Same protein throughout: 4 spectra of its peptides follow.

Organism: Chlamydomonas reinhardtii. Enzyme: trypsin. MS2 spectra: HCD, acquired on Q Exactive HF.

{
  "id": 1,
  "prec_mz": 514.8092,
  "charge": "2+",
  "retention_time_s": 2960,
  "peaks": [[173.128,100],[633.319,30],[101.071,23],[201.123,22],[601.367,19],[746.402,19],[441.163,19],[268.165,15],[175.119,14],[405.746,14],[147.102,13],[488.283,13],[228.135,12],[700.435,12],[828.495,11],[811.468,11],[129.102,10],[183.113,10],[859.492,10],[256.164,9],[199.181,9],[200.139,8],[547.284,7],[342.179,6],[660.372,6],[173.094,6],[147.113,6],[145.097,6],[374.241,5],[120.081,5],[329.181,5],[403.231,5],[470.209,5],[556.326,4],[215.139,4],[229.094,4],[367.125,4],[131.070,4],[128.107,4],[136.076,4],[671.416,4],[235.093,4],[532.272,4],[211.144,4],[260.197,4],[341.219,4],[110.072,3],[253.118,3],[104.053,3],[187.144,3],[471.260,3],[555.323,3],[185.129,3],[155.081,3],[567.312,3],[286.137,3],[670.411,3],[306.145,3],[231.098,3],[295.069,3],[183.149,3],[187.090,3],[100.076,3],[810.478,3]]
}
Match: TVQVLNNLK
Confidence in the match: confident, 99%
Next best: none
Matched peaks: [(147.113, "y1"), (260.197, "y2"), (374.241, "y3"), (488.283, "y4"), (601.367, "y5"), (700.435, "y6"), (828.495, "y7"), (201.123, "b2"), (329.181, "b3"), (129.102, "y1-H2O"), (471.260, "y4-NH3"), (811.468, "y7-NH3"), (183.113, "b2-H2O"), (173.128, "a2"), (341.219, "internal QVL"), (342.179, "internal LNN"), (101.071, "immonium Q")]

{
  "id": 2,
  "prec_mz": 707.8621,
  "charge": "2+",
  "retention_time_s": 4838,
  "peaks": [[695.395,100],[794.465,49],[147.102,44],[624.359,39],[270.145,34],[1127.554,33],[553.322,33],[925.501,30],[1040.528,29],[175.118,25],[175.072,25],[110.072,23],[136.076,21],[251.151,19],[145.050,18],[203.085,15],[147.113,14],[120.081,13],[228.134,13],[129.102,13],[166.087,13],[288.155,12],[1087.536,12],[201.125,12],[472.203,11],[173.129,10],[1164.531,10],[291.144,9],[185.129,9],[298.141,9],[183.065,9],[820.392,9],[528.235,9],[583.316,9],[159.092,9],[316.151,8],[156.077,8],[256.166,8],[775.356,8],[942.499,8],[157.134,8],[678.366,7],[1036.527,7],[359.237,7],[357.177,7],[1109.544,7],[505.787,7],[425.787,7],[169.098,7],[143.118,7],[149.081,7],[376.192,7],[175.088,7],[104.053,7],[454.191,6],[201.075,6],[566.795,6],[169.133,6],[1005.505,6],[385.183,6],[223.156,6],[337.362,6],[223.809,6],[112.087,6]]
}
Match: SSLSDMVAAGHALR
Confidence in the match: confident, 99%
Next best: none
Matched peaks: [(175.118, "y1"), (359.237, "y3"), (553.322, "y5"), (624.359, "y6"), (695.395, "y7"), (794.465, "y8"), (925.501, "y9"), (1040.528, "y10"), (1127.554, "y11"), (175.072, "b2"), (288.155, "b3"), (678.366, "y7-NH3"), (1109.544, "y11-H2O"), (270.145, "b3-H2O"), (357.177, "b4-H2O"), (472.203, "b5-H2O"), (157.134, "internal AL-CO"), (173.129, "internal SL-CO"), (185.129, "internal AL"), (201.125, "internal SL"), (298.141, "internal LSD-H2O"), (316.151, "internal LSD"), (104.053, "immonium M"), (110.072, "immonium H"), (112.087, "immonium R-NH3")]

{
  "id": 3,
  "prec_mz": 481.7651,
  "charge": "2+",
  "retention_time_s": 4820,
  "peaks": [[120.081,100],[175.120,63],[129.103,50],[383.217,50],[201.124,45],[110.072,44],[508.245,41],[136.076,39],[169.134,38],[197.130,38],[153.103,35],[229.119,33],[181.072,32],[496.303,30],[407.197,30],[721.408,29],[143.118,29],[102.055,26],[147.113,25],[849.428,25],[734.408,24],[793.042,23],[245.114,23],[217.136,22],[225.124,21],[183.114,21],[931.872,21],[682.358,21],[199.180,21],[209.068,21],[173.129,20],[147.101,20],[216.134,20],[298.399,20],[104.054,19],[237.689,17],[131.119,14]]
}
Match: IDILTMEK
Confidence in the match: confident, 98%
Next best: none
Matched peaks: [(147.113, "y1"), (407.197, "y3"), (508.245, "y4"), (734.408, "y6"), (849.428, "y7"), (229.119, "b2"), (129.103, "y1-H2O"), (201.124, "a2"), (102.055, "immonium E"), (104.054, "immonium M")]

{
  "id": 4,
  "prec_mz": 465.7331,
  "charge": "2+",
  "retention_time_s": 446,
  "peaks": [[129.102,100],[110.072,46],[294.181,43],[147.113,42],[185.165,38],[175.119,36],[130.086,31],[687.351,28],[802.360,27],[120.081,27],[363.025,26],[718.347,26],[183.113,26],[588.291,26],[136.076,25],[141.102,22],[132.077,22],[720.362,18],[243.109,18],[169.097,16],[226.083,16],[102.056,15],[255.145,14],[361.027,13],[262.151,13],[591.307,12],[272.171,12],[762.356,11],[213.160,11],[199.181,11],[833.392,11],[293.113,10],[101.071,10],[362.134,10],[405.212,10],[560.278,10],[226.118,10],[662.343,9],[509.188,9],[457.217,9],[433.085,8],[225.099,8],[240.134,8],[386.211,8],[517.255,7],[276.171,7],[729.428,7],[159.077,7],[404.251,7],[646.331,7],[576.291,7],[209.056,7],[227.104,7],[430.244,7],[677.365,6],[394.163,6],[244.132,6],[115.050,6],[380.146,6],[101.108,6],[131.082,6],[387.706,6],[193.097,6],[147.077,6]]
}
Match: KDTYEFK
Confidence in the match: confident, 99%
Next best: none
Matched peaks: [(147.113, "y1"), (294.181, "y2"), (802.360, "y6"), (244.132, "b2"), (129.102, "y1-H2O"), (130.086, "y1-NH3"), (276.171, "y2-H2O"), (405.212, "y3-H2O"), (226.118, "b2-H2O"), (227.104, "b2-NH3"), (101.108, "a1"), (457.217, "prec-NH3 2+"), (362.134, "internal DTY-H2O"), (380.146, "internal DTY"), (394.163, "internal TYE"), (509.188, "internal DTYE"), (102.056, "immonium E"), (120.081, "immonium F"), (136.076, "immonium Y")]

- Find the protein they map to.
  Cilia- and flagella-associated protein 263 (CHLRE_17g717150v5, A0A2K3CQ22).

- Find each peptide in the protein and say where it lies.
  KDTYEFK (151-157), TVQVLNNLK (259-267), SSLSDMVAAGHALR (268-281), IDILTMEK (351-358).

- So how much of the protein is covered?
  Covered: 38 of 409 residues = 9%.